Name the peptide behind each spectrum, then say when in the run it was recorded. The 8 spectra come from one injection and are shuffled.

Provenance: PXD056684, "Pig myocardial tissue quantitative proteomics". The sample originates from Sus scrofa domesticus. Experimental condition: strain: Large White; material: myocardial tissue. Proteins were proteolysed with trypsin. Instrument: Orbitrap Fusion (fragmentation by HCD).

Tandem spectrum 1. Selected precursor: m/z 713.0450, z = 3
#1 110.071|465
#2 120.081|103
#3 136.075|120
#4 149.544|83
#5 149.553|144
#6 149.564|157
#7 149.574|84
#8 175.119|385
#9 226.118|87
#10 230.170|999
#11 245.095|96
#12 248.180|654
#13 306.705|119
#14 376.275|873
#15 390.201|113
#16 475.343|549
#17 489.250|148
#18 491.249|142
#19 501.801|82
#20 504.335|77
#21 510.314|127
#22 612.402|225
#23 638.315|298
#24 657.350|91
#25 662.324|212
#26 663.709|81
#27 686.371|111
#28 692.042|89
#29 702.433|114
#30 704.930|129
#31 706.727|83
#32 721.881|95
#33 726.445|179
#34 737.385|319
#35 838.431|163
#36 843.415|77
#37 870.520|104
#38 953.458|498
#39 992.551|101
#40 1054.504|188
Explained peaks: {"immonium H": 110.071, "immonium F": 120.081, "whole tag": 230.170, "internal-PM[+15.9949]": 245.095, "y3++": 306.705, "y1": 376.275, "b1": 390.201, "y2": 475.343, "b2": 491.249, "y3": 612.402, "b3": 638.315, "y4": 726.445, "b4": 737.385, "b5": 838.431, "b6": 953.458, "b7": 1054.504}
Top candidate: [+229.1629]-C[+57.0215]TFVTDTPM[+15.9949]LNHVK[+229.1629] [99%]
RT: 81.5 min

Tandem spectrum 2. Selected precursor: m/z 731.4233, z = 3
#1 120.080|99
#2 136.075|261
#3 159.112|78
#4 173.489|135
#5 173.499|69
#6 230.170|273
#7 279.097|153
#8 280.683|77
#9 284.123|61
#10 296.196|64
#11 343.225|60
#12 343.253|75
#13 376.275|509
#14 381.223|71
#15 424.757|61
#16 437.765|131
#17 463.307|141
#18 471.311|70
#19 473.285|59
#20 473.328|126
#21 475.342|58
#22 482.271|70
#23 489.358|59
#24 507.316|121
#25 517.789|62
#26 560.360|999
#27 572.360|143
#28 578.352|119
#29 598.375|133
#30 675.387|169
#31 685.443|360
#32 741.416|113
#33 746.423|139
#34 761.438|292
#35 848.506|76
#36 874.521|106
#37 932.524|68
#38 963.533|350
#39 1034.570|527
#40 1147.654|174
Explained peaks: {"immonium Y": 136.075, "whole tag": 230.170, "internal-YD": 279.097, "y3++": 280.683, "internal-ADP": 284.123, "b1": 343.253, "y1": 376.275, "y2": 463.307, "b2": 471.311, "y3": 560.360, "b3": 572.360, "y4": 675.387, "b4": 685.443, "y5": 746.423, "b5": 848.506, "y7": 932.524, "b6": 963.533, "b7": 1034.570, "b8": 1147.654}
Top candidate: [+229.1629]-LQTLYDALISVADPSK[+229.1629] [99%]
Probably mixed in: [+229.1629]-SIPAYLAETLYYAMK[+229.1629], charge 3, m/z 731.41; its peaks: y2 507.316, y3 578.352, b4 598.375, y4 741.416, b5 761.438, b6 874.521
RT: 307.5 min

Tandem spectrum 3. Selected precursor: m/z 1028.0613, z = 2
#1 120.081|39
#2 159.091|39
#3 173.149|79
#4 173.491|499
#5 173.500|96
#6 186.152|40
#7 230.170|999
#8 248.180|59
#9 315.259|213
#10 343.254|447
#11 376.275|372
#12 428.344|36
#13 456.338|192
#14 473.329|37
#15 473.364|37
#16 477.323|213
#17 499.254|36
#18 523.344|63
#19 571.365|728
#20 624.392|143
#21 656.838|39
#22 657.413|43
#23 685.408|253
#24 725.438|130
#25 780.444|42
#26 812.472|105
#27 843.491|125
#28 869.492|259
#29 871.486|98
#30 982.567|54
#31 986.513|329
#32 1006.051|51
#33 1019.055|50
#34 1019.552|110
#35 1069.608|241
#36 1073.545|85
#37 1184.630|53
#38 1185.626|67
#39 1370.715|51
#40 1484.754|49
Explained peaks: {"immonium F": 120.081, "immonium W": 159.091, "whole tag": 230.170, "a1": 315.259, "b1": 343.254, "y1": 376.275, "a2": 428.344, "b2": 456.338, "y2": 477.323, "b3": 571.365, "y3": 624.392, "a4": 657.413, "b4": 685.408, "y4": 725.438, "y5": 812.472, "a5": 843.491, "y6": 869.492, "b5": 871.486, "y7": 982.567, "b6": 986.513, "prec-H2O++": 1019.055, "prec-NH3++": 1019.552, "y8": 1069.608, "b7": 1073.545, "y9": 1184.630, "y9 iso1": 1185.626, "y10": 1370.715, "y11": 1484.754}
Top candidate: [+229.1629]-LLDNWDSLGSTFTK[+229.1629] [99%]
RT: 224.8 min

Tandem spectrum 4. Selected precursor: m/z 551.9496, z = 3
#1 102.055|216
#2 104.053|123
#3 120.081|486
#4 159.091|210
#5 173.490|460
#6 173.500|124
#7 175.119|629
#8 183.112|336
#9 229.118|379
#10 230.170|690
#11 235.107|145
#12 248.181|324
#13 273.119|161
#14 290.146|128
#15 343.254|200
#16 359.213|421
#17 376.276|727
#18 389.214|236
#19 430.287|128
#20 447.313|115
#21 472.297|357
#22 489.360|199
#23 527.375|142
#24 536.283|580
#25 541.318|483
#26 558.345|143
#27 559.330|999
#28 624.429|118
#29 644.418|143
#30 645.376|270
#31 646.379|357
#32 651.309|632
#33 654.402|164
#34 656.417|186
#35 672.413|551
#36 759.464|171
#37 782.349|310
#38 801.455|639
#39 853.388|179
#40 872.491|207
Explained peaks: {"immonium E": 102.055, "immonium M": 104.053, "immonium F": 120.081, "y1": 175.119, "whole tag": 230.170, "y2-NH3": 273.119, "y2": 290.146, "b1": 359.213, "y3": 389.214, "b2": 472.297, "y4": 536.283, "b3-H2O": 541.318, "b3": 559.330, "a4": 644.418, "y5": 651.309, "b4-H2O": 654.402, "b4": 672.413, "y6": 782.349, "b5": 801.455, "y7": 853.388, "b6": 872.491}
Top candidate: [+229.1629]-EISLEAMDFVDR [99%]
RT: 185.7 min

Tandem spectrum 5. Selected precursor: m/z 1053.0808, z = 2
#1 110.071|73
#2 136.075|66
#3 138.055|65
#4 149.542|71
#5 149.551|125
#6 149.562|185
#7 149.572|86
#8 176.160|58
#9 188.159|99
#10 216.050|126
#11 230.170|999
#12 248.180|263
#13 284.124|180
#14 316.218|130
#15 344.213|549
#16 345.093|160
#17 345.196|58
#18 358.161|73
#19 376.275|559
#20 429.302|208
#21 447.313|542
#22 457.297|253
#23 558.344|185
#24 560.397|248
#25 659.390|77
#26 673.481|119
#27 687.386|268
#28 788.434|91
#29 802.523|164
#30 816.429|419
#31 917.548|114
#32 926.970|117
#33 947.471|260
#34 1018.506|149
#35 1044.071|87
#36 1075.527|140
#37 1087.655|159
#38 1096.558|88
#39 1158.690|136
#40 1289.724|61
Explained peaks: {"whole tag": 230.170, "a1": 316.218, "b1": 344.213, "internal-LDE": 358.161, "y1": 376.275, "a2": 429.302, "y2": 447.313, "b2": 457.297, "b3": 558.344, "y3": 560.397, "a4": 659.390, "y4": 673.481, "b4": 687.386, "a5": 788.434, "y5": 802.523, "b5": 816.429, "y6": 917.548, "b6": 947.471, "b7": 1018.506, "prec-H2O++": 1044.071, "b8": 1075.527, "y8": 1087.655, "y9": 1158.690, "y10": 1289.724}
Top candidate: [+229.1629]-NLTEEMAGLDEIIAK[+229.1629] [99%]
RT: 232.0 min

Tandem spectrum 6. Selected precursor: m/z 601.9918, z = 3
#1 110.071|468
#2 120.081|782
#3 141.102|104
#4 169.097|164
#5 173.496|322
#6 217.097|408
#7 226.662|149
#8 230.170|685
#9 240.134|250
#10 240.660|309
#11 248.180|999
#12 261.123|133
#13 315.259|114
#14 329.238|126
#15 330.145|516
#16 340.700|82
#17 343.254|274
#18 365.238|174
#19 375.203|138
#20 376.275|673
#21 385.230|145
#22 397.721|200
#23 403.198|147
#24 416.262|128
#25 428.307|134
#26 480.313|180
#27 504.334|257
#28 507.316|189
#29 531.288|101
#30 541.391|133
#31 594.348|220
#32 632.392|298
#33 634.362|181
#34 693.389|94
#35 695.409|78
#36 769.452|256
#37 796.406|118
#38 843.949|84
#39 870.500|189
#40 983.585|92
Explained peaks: {"immonium H": 110.071, "immonium F": 120.081, "whole tag": 230.170, "internal-APA": 240.134, "b2": 261.123, "b3-H2O": 330.145, "y1": 376.275, "y4++": 385.230, "internal-FSAP": 403.198, "y2": 504.334, "y3": 632.392, "y10++": 693.389, "y4": 769.452, "y5": 870.500, "y6": 983.585}
Top candidate: [+42.0106]-AFSAPAAYLTHQQK[+229.1629] [99%]
RT: 120.4 min

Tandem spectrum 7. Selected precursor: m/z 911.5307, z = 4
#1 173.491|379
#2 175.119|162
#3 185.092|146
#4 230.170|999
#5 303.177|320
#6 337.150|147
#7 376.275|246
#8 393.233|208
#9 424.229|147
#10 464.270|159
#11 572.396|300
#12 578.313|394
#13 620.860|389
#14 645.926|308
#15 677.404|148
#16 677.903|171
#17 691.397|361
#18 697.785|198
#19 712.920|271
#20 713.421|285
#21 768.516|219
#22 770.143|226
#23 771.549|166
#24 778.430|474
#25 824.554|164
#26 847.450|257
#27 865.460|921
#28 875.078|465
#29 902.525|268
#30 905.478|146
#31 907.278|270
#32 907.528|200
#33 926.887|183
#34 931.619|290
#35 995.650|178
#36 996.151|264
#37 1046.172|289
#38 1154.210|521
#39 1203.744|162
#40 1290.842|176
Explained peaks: {"internal-SP": 185.092, "whole tag": 230.170, "y1": 376.275, "b1": 393.233, "b2": 464.270, "y3": 572.396, "b3": 578.313, "y10++": 645.926, "b4": 691.397, "y15+++": 697.785, "y5": 768.516, "b5": 778.430, "y11++": 824.554, "b6-H2O": 847.450, "b6": 865.460, "y12++": 875.078, "prec-NH3++++": 907.278, "prec-NH3++++ iso1": 907.528, "y22+++": 926.887, "y13++": 931.619, "y14++": 995.650, "y14++ iso1": 996.151, "y15++": 1046.172, "y17++": 1154.210, "y18++": 1203.744, "y10": 1290.842}
Top candidate: [+229.1629]-YANLSSPSSTVSETQLTK[+229.1629]PGVIRPVPVK[+229.1629] [99%]
RT: 123.6 min

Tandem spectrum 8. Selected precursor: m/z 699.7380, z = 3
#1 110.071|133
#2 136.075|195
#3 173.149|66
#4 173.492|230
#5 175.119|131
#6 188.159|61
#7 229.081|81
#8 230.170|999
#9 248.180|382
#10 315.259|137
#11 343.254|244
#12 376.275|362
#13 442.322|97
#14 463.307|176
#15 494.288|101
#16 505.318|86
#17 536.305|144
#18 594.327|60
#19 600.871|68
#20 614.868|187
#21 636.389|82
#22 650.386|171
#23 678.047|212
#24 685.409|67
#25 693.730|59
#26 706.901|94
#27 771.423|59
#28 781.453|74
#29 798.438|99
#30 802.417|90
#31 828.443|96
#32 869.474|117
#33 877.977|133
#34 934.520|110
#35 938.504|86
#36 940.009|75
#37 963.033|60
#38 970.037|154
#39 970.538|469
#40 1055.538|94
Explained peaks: {"immonium Y": 136.075, "whole tag": 230.170, "a1": 315.259, "b1": 343.254, "y1": 376.275, "b2": 442.322, "y2": 536.305, "b7++": 614.868, "b8++": 650.386, "b4": 685.409, "prec-H2O+++": 693.730, "y8++": 706.901, "y9++": 771.423, "b10++": 781.453, "y4": 798.438, "y10++": 828.443, "y5": 869.474, "y11++": 877.977, "y7": 1055.538}
Top candidate: [+229.1629]-LVNEK[+229.1629]GEAVYC[+57.0215]K[+229.1629] [99%]
RT: 69.4 min